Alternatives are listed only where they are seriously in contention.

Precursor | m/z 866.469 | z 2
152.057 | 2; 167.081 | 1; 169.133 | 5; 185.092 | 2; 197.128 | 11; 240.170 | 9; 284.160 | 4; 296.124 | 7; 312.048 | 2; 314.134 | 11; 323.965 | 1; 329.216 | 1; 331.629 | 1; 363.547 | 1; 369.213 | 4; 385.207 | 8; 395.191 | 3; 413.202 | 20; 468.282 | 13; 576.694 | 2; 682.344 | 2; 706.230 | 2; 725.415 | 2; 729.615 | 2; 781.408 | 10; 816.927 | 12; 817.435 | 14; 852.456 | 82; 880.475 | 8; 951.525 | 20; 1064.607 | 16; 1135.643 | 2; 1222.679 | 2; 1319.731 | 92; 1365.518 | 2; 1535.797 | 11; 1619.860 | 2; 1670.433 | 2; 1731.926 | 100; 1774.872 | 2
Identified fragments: {"852.46": "y8", "951.53": "y9", "1064.61": "y10", "1135.64": "y11", "1222.68": "y12", "1319.73": "y13", "1535.80": "y15", "816.93": "y16 2+", "197.13": "b2", "284.16": "b3", "413.20": "b4", "781.41": "b8", "880.48": "b9", "395.19": "b4-H2O", "169.13": "a2", "385.21": "a4", "1731.93": "precursor", "167.08": "int(PS-H2O)", "185.09": "int(PS)", "296.12": "int(PSE-H2O)", "314.13": "int(PSE)", "369.21": "int(PSAL)", "468.28": "int(PSALV)", "817.44": "y16 2+ M+1"}
Best match: VPSEPSALVPELSPGPR (prob. 0.99)
Formula: C77H126N20O25; Calculated mass: 1730.9203 Da; Cleavages seen: 9 of 16; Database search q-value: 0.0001; Observed mass: 1730.923 Da; Order not shown by the fragments: P10-R17

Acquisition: Sample source (organism): Mus musculus. Sample details: material: RNA pull-down eluate from differentiated neuronal cell lysate; extract: desthiobiotinylated RNA affinity purification. Protein digestion was performed with trypsin. For these measurements the instrument was Q Exactive HF. These are deconvoluted peaks, so an ion of higher charge, the precursor included, can appear at its 1+ m/z.